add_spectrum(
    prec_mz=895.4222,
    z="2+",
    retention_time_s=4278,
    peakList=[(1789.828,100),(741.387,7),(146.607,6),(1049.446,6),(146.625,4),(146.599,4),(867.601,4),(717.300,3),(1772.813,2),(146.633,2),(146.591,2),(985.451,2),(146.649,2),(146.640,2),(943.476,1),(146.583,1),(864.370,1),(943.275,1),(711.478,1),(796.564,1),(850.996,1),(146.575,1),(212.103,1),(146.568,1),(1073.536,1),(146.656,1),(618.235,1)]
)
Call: FM(ox)HDAVFGQPGGLGNNI, probability 0.90
Calculated monoisotopic mass: 1788.8254 Da | Precursor error: +2.5 ppm | Intensity explained: 75% | Bonds covered: 4 of 16 | Taxon: Homo sapiens | Observed mass: 1788.830 Da | Order not fixed by the main ion series: F1-A5, G8-Q9, P10-I17
Marked peaks: 618.235 -> b5, 717.300 -> b6, 741.387 -> y8, 864.370 -> b7, 985.451 -> b9-CH4SO, 1049.446 -> b9, 1073.536 -> y11, 1789.828 -> precursor

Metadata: The sample under study is from Homo sapiens. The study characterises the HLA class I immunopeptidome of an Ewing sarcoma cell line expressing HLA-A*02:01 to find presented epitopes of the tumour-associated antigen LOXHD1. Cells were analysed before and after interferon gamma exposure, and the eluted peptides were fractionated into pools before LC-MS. Conditions of this sample: run type: fraction series; strain: SK-N-MC expressing HLA-A*02:01; material: cells; health: Ewing sarcoma; treatment: untreated; extract: HLA class I peptides (bb7.2 immunoprecipitation); fraction: 6. No enzymatic digestion preceded the measurement of these peptides. Measured on Orbitrap Fusion.